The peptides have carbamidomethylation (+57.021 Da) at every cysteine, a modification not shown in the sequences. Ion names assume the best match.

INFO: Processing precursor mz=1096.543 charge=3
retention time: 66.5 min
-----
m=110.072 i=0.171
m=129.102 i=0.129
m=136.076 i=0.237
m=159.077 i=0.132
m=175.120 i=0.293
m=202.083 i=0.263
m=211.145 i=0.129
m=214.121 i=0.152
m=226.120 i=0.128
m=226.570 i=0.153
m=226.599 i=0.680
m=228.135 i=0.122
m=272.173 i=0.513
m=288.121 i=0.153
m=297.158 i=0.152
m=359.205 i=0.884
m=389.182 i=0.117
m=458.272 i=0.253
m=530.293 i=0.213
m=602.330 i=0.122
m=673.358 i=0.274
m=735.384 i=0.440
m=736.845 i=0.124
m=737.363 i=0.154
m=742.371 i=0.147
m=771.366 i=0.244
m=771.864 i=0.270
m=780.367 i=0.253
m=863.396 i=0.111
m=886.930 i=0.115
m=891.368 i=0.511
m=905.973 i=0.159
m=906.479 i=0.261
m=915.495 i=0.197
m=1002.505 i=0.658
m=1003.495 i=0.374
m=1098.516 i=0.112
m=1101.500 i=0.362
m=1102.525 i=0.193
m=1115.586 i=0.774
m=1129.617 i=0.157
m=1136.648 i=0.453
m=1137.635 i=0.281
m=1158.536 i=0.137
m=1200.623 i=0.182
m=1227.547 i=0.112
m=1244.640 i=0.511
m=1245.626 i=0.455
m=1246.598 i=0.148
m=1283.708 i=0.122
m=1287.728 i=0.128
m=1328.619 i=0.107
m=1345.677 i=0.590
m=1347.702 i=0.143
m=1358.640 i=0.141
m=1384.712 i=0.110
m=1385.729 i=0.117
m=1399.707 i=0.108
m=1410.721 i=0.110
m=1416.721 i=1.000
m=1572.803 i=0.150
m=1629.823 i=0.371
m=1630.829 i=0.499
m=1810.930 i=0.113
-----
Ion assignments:
110.072	H immonium
136.076	Y immonium
159.077	b2
175.120	y1
202.083	int. NS
211.145	int. PL
214.121	int. VN
228.135	int. LN
272.173	y2
288.121	b3
359.205	y3
458.272	y4
735.384	y6
736.845	b14(2+)
771.366	b15-H2O(2+)
771.864	b15-H2O(2+)+i
780.367	b15(2+)
886.930	b18(2+)
891.368	b8
1002.505	y9
1101.500	b10
1115.586	y10
1158.536	b11
1227.547	b12-H2O
1244.640	y11
1345.677	y12
1358.640	b13
1399.707	y13-NH3
1410.721	y28-NH3(2+)
1416.721	y13
1572.803	y15
1629.823	y16
1630.829	y16+i
Leading candidate: SAEYMTHAPLGSLNSVGGVATEIN[-17.0265]AVNYVSPR (0.70); else none of these (0.30)
Measured neutral mass: 3286.607 Da

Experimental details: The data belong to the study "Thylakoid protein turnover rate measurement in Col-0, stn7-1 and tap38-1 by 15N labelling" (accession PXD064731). The biological material was derived from Arabidopsis thaliana. Experimental condition: strain: Col-0; genotype: wild type; treatment: 15N metabolic labelling. The proteins underwent trypsin digestion. MS instrument: Orbitrap Exploris 240 | fragmentation: HCD.